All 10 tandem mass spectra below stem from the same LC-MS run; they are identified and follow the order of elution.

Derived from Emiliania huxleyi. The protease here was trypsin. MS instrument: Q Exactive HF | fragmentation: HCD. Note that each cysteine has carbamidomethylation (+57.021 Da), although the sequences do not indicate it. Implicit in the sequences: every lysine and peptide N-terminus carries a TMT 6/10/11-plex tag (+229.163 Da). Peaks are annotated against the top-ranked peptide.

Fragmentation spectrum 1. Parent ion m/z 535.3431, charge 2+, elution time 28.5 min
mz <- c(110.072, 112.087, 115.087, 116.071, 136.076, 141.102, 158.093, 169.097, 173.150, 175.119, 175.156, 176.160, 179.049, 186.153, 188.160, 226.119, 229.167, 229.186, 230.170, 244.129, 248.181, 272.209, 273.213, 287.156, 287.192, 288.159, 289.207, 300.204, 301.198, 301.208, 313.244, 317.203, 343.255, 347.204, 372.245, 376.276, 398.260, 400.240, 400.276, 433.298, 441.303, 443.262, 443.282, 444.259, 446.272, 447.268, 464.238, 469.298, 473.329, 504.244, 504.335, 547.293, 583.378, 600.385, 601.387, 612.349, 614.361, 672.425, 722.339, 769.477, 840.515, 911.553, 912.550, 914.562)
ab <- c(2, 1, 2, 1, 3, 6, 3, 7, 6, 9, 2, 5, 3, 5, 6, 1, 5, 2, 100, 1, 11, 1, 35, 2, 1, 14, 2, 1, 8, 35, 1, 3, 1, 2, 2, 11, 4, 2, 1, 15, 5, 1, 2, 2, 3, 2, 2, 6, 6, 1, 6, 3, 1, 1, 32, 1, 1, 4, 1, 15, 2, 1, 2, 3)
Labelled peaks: 376.28 -> y1; 433.30 -> y2; 504.34 -> y3; 601.39 -> y4; 301.20 -> y4++; 672.43 -> y5; 769.48 -> y6; 301.21 -> b1; 398.26 -> b2; 469.30 -> b3; 583.38 -> y4-H2O; 273.21 -> a1; 441.30 -> a3; 141.10 -> PA-CO internal; 169.10 -> PA internal; 226.12 -> PAG internal; 230.17 -> cleaved tag
Call: APAPAGK (99%)
Calculated mass: 1068.6697 Da
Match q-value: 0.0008
Precursor neutral mass: 1068.672 Da
Residues whose order the peaks leave open: none

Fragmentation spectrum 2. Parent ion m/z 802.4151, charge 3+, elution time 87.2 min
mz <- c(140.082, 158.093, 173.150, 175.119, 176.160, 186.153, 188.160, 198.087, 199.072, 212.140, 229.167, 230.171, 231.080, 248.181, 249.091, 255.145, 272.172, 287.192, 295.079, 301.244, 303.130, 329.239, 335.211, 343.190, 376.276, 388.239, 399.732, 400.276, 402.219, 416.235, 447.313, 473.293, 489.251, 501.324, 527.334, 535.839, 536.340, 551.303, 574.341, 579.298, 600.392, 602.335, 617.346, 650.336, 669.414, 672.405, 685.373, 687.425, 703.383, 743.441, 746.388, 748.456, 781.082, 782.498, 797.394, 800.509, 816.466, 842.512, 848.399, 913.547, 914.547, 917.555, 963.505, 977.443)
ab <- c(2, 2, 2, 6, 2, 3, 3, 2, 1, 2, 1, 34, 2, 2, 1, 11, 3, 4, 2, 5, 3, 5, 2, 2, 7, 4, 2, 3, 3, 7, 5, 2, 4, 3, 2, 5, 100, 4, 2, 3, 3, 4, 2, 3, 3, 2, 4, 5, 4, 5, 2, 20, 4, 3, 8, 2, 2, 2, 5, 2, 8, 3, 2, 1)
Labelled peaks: 376.28 -> y1; 447.31 -> y2; 748.46 -> y5; 287.19 -> b1; 416.24 -> b2; 579.30 -> b3; 650.34 -> b4; 848.40 -> b6-CH4SO; 977.44 -> b7-CH4SO; 388.24 -> a2; 551.30 -> a3; 781.08 -> precursor-CH4SO+++; 230.17 -> cleaved tag
Call: GEYAM[Oxidation]DESGKDPGFAK (90%)
Calculated mass: 2404.2189 Da
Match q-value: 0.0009
Precursor neutral mass: 2404.223 Da
Residues whose order the peaks leave open: M5-D11, P12-F14

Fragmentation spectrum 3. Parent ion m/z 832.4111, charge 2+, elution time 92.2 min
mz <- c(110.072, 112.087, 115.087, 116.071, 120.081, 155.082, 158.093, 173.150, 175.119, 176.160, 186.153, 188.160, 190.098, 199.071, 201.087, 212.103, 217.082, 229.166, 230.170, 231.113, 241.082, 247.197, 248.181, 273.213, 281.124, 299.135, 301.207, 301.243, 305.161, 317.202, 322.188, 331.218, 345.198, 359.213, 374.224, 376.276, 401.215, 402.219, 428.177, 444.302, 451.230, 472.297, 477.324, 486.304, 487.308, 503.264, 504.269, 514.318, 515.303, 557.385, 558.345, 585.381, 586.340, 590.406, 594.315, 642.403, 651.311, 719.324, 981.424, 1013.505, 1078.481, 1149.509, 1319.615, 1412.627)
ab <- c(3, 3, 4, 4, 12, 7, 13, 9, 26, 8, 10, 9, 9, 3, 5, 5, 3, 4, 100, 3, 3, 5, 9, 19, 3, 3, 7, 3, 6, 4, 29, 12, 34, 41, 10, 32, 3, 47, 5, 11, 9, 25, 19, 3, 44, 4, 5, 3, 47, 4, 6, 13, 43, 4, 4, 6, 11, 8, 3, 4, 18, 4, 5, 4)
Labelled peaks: 175.12 -> y1; 322.19 -> y2; 451.23 -> y3; 651.31 -> y5; 981.42 -> y9; 1078.48 -> y10; 1149.51 -> y11; 1319.62 -> y13; 345.20 -> b1; 402.22 -> b2; 515.30 -> b3; 586.34 -> b4; 1013.51 -> b9; 158.09 -> y1-NH3; 305.16 -> y2-NH3; 317.20 -> a1; 374.22 -> a2; 487.31 -> a3; 558.35 -> a4; 155.08 -> PG internal; 199.07 -> SE-H2O internal; 201.09 -> EA internal; 212.10 -> PGG internal; 217.08 -> SE internal; 299.14 -> PGGS internal; 428.18 -> PGGSE internal; 112.09 -> imm. R-NH3; 120.08 -> imm. F; 230.17 -> cleaved tag
Call: DGLAPGGSEAEEFR (99%)
Calculated mass: 1662.8052 Da
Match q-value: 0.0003
Precursor neutral mass: 1662.808 Da
Residues whose order the peaks leave open: G6-E9, A10-E11

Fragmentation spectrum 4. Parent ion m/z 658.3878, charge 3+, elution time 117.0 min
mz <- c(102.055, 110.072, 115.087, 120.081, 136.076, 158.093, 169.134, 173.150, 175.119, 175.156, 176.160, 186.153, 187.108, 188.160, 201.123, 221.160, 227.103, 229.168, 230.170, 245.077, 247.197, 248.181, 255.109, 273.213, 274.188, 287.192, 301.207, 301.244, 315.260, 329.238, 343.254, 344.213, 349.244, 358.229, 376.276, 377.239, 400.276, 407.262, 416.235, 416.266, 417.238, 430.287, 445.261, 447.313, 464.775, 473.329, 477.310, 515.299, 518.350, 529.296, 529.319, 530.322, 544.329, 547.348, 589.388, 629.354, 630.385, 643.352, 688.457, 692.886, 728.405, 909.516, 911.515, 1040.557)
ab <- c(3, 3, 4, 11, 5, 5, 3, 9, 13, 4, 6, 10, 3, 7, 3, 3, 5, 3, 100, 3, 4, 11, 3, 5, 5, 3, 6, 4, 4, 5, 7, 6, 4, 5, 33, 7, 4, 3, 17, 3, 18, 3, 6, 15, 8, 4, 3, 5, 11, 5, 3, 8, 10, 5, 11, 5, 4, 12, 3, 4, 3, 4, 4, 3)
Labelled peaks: 376.28 -> y1; 447.31 -> y2; 518.35 -> y3; 589.39 -> y4; 688.46 -> y5; 344.21 -> b1; 445.26 -> b2; 544.33 -> b3; 407.26 -> b5++; 464.78 -> b6++; 529.30 -> b7++; 643.35 -> b9++; 692.89 -> b10++; 728.41 -> b11++; 430.29 -> y2-NH3; 911.52 -> b6-NH3; 1040.56 -> b7-NH3; 102.06 -> imm. E; 230.17 -> cleaved tag
Call: NTVIRDEVEVAAAK (99%)
Calculated mass: 1972.1359 Da
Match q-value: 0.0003
Precursor neutral mass: 1972.142 Da
Residues whose order the peaks leave open: I4-R5, V8-E9

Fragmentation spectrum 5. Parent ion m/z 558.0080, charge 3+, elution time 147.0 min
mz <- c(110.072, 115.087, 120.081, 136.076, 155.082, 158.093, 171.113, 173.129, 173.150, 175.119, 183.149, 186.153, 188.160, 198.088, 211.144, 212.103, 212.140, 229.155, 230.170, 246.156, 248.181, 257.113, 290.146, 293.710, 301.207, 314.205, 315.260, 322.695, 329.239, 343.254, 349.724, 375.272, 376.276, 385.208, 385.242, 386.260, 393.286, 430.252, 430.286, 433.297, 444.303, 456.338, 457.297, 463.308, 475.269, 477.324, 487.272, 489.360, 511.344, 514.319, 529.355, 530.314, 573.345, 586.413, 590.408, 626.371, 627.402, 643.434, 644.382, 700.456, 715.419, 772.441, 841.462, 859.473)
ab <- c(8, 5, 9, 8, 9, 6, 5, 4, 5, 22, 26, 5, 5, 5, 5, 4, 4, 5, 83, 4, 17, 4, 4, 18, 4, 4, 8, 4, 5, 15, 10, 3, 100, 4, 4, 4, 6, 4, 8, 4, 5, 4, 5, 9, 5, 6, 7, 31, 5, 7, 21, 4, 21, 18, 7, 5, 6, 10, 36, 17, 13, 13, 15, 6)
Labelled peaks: 376.28 -> y1; 489.36 -> y2; 586.41 -> y3; 293.71 -> y3++; 643.43 -> y4; 700.46 -> y5; 343.25 -> b1; 444.30 -> b2; 573.35 -> b3; 644.38 -> b4; 715.42 -> b5; 772.44 -> b6; 859.47 -> b7; 626.37 -> b4-H2O; 841.46 -> b7-H2O; 315.26 -> a1; 155.08 -> GP internal; 171.11 -> LG internal; 183.15 -> PI-CO internal; 211.14 -> PI internal; 212.10 -> GGP internal; 230.17 -> cleaved tag
Call: LTEAAGSLGGPIK (99%)
Calculated mass: 1670.9973 Da
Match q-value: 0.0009
Precursor neutral mass: 1671.002 Da
Residues whose order the peaks leave open: none

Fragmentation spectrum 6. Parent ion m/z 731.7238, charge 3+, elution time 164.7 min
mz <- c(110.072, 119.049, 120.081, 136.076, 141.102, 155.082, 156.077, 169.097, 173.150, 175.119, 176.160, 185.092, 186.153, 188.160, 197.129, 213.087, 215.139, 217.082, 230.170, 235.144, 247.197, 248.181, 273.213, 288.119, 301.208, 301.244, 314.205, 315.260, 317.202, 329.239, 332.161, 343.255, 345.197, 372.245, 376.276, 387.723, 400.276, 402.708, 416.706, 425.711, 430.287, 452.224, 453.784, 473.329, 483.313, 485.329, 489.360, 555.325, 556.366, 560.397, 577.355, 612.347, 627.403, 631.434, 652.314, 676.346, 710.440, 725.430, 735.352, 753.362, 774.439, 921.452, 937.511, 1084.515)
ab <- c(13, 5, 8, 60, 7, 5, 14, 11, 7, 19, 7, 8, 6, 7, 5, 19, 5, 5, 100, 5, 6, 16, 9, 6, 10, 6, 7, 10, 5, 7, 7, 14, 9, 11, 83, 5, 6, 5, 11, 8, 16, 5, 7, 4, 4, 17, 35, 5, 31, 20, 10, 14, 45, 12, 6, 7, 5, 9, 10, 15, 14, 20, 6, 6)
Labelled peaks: 376.28 -> y1; 489.36 -> y2; 560.40 -> y3; 631.43 -> y4; 555.33 -> y8++; 345.20 -> b1; 652.31 -> b4; 753.36 -> b5; 921.45 -> b7; 1084.52 -> b8; 735.35 -> b5-H2O; 317.20 -> a1; 288.12 -> SEA internal; 332.16 -> PAY internal; 136.08 -> imm. Y; 230.17 -> cleaved tag
Call: DSYGTPAYVYSEAALK (99%)
Calculated mass: 2192.1407 Da
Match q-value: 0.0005
Precursor neutral mass: 2192.150 Da
Residues whose order the peaks leave open: S2-G4, P6-A7, V9-E12

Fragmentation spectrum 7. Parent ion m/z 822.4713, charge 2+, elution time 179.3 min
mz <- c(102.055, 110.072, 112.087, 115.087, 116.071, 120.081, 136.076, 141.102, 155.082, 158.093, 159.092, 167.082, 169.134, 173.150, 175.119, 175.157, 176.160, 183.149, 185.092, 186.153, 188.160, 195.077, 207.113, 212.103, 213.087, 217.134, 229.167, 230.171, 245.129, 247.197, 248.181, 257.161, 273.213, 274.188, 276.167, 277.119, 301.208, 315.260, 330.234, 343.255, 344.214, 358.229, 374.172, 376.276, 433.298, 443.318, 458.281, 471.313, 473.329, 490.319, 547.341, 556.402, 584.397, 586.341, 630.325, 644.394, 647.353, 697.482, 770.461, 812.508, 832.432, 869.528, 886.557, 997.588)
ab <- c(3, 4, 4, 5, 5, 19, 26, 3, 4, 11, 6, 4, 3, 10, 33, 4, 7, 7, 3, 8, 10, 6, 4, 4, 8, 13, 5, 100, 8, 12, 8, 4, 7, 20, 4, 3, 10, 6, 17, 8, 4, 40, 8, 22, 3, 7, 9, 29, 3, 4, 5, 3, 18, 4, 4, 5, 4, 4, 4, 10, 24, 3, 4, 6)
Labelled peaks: 175.12 -> y1; 274.19 -> y2; 647.35 -> y5; 832.43 -> y7; 358.23 -> b1; 471.31 -> b2; 584.40 -> b3; 697.48 -> b4; 812.51 -> b5; 869.53 -> b6; 997.59 -> b7; 158.09 -> y1-NH3; 257.16 -> y2-NH3; 630.33 -> y5-NH3; 330.23 -> a1; 443.32 -> a2; 556.40 -> a3; 374.17 -> PFE internal; 102.06 -> imm. E; 112.09 -> imm. R-NH3; 120.08 -> imm. F; 230.17 -> cleaved tag
Call: QLLLDGQPFEVR (99%)
Calculated mass: 1642.9245 Da
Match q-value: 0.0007
Precursor neutral mass: 1642.928 Da
Residues whose order the peaks leave open: P8-E10
Likely co-fragmented peptide: INELAYTSSFGEYNPGGGK, 3+, precursor 821.43. Ions: 376.28 -> y1; 433.30 -> y2; 490.32 -> y3; 547.34 -> y4; 586.34 -> b3; 644.39 -> y5; 770.46 -> b5

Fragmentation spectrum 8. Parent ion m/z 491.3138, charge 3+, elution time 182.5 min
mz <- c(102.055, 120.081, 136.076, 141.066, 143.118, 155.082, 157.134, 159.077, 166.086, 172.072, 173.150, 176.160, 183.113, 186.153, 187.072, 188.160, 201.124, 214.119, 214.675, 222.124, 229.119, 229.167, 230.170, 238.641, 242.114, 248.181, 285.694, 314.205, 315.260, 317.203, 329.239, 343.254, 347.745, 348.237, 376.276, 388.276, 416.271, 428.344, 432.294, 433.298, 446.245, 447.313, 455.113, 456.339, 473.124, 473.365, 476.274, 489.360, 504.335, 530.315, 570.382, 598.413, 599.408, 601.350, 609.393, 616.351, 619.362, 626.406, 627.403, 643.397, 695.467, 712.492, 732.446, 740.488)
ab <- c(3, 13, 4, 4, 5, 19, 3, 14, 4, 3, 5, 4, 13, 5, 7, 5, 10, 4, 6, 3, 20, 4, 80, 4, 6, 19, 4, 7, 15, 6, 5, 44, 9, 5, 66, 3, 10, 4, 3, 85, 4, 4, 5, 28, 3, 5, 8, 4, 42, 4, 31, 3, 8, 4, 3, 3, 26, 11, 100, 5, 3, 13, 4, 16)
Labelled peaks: 376.28 -> y1; 433.30 -> y2; 504.34 -> y3; 619.36 -> y4; 732.45 -> y5; 343.25 -> b1; 456.34 -> b2; 570.38 -> b3; 627.40 -> b4; 740.49 -> b5; 416.27 -> y2-NH3; 601.35 -> y4-H2O; 609.39 -> b4-H2O; 315.26 -> a1; 428.34 -> a2; 599.41 -> a4; 712.49 -> a5; 159.08 -> DA-CO internal; 172.07 -> NG internal; 187.07 -> DA internal; 201.12 -> LD-CO internal; 229.12 -> LD internal; 230.17 -> cleaved tag
Call: LINGILDAGK (99%)
Calculated mass: 1470.9176 Da
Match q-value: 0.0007
Precursor neutral mass: 1470.920 Da
Residues whose order the peaks leave open: none

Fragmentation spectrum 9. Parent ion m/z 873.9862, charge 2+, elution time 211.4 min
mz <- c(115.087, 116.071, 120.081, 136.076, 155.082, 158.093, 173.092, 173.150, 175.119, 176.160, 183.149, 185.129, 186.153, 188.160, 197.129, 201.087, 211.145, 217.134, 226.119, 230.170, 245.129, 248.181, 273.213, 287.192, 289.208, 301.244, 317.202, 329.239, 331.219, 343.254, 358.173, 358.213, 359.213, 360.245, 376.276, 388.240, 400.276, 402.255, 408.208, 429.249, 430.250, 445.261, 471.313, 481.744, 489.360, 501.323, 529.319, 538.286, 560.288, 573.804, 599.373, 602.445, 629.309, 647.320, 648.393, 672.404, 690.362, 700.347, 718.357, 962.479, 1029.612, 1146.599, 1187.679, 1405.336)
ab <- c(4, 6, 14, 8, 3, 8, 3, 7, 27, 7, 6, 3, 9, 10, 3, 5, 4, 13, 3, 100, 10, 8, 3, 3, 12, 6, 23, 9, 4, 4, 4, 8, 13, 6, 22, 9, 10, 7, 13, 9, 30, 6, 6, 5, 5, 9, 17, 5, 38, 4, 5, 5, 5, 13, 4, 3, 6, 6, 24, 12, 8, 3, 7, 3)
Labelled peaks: 175.12 -> y1; 672.40 -> y6; 1029.61 -> y9; 1187.68 -> y11; 317.20 -> b1; 388.24 -> b2; 445.26 -> b3; 560.29 -> b4; 647.32 -> b5; 718.36 -> b6; 962.48 -> b8; 1146.60 -> b10; 158.09 -> y1-NH3; 358.17 -> y3-NH3; 629.31 -> b5-H2O; 700.35 -> b6-H2O; 289.21 -> a1; 360.25 -> a2; 690.36 -> a6; 358.21 -> PFL internal; 429.25 -> APFL internal; 120.08 -> imm. F; 230.17 -> cleaved tag
Call: SAGDSAPFLALLAER (99%)
Calculated mass: 1745.9515 Da
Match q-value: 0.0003
Precursor neutral mass: 1745.958 Da
Residues whose order the peaks leave open: P7-F8, L11-E14

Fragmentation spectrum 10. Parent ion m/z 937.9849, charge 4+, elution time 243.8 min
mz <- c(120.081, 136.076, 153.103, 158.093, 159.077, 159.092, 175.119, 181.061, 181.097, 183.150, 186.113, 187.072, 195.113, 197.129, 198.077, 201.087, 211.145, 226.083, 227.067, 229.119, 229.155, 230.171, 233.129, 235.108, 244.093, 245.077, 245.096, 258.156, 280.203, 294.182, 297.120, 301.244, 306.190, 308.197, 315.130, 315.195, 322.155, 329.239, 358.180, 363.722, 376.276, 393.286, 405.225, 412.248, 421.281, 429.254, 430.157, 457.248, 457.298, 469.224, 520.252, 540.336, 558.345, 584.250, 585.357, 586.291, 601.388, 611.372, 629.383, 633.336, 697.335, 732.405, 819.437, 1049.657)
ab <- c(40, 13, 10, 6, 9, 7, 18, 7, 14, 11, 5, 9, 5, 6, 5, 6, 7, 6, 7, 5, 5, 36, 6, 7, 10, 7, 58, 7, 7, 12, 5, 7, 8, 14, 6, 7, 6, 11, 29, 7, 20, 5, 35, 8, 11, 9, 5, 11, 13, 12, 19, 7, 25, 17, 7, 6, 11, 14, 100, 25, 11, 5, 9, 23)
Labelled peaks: 175.12 -> y1; 322.16 -> y2; 469.22 -> y3; 584.25 -> y4; 697.34 -> y5; 329.24 -> b1; 457.30 -> b2; 558.35 -> b3; 629.38 -> b4; 1049.66 -> b8; 158.09 -> y1-NH3; 258.16 -> y2-CH4SO; 405.23 -> y3-CH4SO; 520.25 -> y4-CH4SO; 633.34 -> y5-CH4SO; 732.41 -> y6-CH4SO; 819.44 -> y7-CH4SO; 540.34 -> b3-H2O; 611.37 -> b4-H2O; 301.24 -> a1; 601.39 -> a4; 297.12 -> EGQ-H2O internal; 308.20 -> PPL internal; 315.13 -> EGQ internal; 358.18 -> LPM[Oxidation] internal; 421.28 -> PPLL internal; 430.16 -> EGQD internal; 457.25 -> PM[Oxidation]LV internal; 586.29 -> PM[Oxidation]LVE internal; 120.08 -> imm. F; 230.17 -> cleaved tag
Call: VQTAPPLLPM[Oxidation]LVEGQDFIDAQDELSVLDFM[Oxidation]R (90%)
Calculated mass: 3747.8942 Da
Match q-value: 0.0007
Precursor neutral mass: 3747.910 Da
Residues whose order the peaks leave open: P5-L8, P9-V26